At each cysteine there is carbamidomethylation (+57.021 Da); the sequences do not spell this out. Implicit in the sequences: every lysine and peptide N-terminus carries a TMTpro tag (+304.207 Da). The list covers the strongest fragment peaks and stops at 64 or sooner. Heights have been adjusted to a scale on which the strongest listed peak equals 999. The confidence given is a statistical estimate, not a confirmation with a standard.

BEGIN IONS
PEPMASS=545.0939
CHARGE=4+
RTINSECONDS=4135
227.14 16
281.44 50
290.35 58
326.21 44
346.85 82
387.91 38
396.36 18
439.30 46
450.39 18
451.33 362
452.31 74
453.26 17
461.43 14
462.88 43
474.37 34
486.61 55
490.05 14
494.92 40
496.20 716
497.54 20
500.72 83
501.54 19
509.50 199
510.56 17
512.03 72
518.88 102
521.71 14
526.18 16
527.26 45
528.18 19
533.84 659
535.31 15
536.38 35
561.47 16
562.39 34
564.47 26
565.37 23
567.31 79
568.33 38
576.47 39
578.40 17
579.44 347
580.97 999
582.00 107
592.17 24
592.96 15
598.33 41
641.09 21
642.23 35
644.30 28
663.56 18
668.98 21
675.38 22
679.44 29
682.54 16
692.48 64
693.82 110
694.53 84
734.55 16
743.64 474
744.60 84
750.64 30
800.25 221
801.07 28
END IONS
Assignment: YFLKPEVLQK
Estimated confidence: 0.99
PTMs: only the fixed ones | Elemental formula: C86[13C]21H172N16[15N]6O24 | Theoretical neutral mass: 2176.3441 Da | Precursor error: +1.1 ppm | Explained intensity: 49% | Backbone bonds with an ion: 5 of 9 | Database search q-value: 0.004 | Protein: Neutral cholesterol ester hydrolase 1 (NCEH1, Q6PIU2) | Protein positions: 168-177 | Protein's organism: Homo sapiens | Observed mass: 2176.346 Da
Peaks accounted for: 346.85 y3(2+), 451.33 y1, 452.31 y1 M+1, 500.72 y6-18(2+) or y6-17(2+), 509.50 y6(2+), 562.39 y2-17, 579.44 y2, 580.97 b4(2+), 692.48 y3, 693.82 b6(2+), 743.64 b7(2+), 800.25 b8(2+)

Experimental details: Sample source (organism): Homo sapiens. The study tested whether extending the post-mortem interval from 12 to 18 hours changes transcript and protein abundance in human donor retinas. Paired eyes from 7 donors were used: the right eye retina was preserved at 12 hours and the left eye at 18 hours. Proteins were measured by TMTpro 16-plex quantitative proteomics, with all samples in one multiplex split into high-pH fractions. Recorded for this sample: material: retina (macular punch inferior to fovea); mixed in multiplex: post-mortem interval 12 h and 18 h, 7 donors; fraction: high pH fraction 40% acetonitrile. The digest was prepared with trypsin. Acquisition: CID on Orbitrap Eclipse. Fragment m/z values are accurate only to about 0.5.